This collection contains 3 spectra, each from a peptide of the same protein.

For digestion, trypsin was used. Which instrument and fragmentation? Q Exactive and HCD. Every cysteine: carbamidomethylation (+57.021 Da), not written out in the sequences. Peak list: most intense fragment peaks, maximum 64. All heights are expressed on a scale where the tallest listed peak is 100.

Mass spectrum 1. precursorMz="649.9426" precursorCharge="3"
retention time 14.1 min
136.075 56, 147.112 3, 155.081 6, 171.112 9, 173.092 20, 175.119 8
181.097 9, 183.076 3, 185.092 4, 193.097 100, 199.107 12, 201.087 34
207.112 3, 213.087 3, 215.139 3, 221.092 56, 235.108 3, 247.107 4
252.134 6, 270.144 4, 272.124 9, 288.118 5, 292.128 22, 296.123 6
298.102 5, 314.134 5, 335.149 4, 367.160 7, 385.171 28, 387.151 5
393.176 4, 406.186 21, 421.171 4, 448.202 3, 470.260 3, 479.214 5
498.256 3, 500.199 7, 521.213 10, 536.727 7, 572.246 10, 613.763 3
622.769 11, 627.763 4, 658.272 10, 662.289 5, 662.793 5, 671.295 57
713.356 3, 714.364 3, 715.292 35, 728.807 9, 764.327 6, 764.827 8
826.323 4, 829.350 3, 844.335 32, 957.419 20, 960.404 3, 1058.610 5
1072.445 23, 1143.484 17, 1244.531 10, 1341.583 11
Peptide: GYAEADPTADIEGHDACR (prob. 0.99)
Explained peaks: 136.075 imm(Y), 155.081 internal TA-18, 171.112 internal PT-28, 173.092 internal TA, 175.119 y1, 181.097 internal PT-18, 183.076 internal AE-18, 185.092 internal DP-28, 193.097 a2, 199.107 internal PT, 201.087 internal AE, 207.112 internal YA-28, 213.087 internal DP, 221.092 b2, 235.108 internal YA, 252.134 internal PTA-18, 270.144 internal PTA, 272.124 internal AEA, 288.118 internal TAD, 292.128 b3, 296.123 internal DPT-18, 314.134 internal DPT, 335.149 y2, 385.171 internal ADPT, 387.151 internal AEAD, 393.176 a4, 406.186 y3, 421.171 b4, 479.214 y8(2+), 498.256 internal PTADI, 521.213 y4, 536.727 y9(2+), 572.246 y10(2+), 613.763 y11-18(2+), 622.769 y11(2+), 658.272 y5, 662.289 y12-18(2+), 662.793 y12-18(2+) M+1, 671.295 y12(2+), 715.292 y6, 728.807 y13(2+), 764.327 y14(2+), 764.827 y14(2+) M+1, 826.323 y7-18, 844.335 y7, 957.419 y8, 1072.445 y9, 1143.484 y10, 1244.531 y11, 1341.583 y12

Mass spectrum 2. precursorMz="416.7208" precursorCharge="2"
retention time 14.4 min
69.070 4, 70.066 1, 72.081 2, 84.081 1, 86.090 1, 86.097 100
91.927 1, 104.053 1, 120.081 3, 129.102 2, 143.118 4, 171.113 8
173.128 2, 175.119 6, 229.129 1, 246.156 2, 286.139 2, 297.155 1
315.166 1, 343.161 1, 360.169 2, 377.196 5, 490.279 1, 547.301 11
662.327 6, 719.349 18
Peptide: IGDGIMAR (prob. 0.99)
Explained peaks: 86.097 imm(L/I), 104.053 imm(M), 143.118 a2, 171.113 b2, 175.119 y1, 229.129 y2-17, 246.156 y2, 286.139 b3, 315.166 a4, 343.161 b4, 360.169 y3-17, 377.196 y3, 490.279 y4, 547.301 y5, 662.327 y6, 719.349 y7

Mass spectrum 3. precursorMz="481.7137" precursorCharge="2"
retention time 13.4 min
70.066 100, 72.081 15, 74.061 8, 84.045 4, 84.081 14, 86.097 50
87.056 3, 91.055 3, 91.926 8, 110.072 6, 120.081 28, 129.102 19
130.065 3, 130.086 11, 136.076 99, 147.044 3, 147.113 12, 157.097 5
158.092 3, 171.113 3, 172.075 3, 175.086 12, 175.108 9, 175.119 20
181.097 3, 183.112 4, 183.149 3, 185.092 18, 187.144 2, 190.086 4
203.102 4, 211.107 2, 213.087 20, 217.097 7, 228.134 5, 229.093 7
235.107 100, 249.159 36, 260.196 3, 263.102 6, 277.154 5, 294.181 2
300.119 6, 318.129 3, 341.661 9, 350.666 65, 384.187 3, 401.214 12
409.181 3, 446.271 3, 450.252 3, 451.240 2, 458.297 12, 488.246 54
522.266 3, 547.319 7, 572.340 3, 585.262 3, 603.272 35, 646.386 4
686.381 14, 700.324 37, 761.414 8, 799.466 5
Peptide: DFPDSPER (prob. 0.98)
Explained peaks: 70.066 imm(P), 84.045 imm(E-18), 120.081 imm(F), 157.097 internal SP-28, 158.092 y1-17, 175.119 y1, 185.092 internal SP, 213.087 internal PD, 235.107 a2, 263.102 b2, 300.119 internal PDS, 341.661 y6-18(2+), 350.666 y6(2+), 384.187 y3-17, 401.214 y3, 488.246 y4, 585.262 y5-18, 603.272 y5, 700.324 y6

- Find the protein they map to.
  Homoserine dehydrogenase (Cthe_1376, A3DF79, Acetivibrio thermocellus).

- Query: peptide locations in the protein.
  DFPDSPER (45-52), GYAEADPTADIEGHDACR (182-199), IGDGIMAR (250-257).

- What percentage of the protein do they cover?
  Residues covered: 34; residues in the protein: 415; coverage: 8%.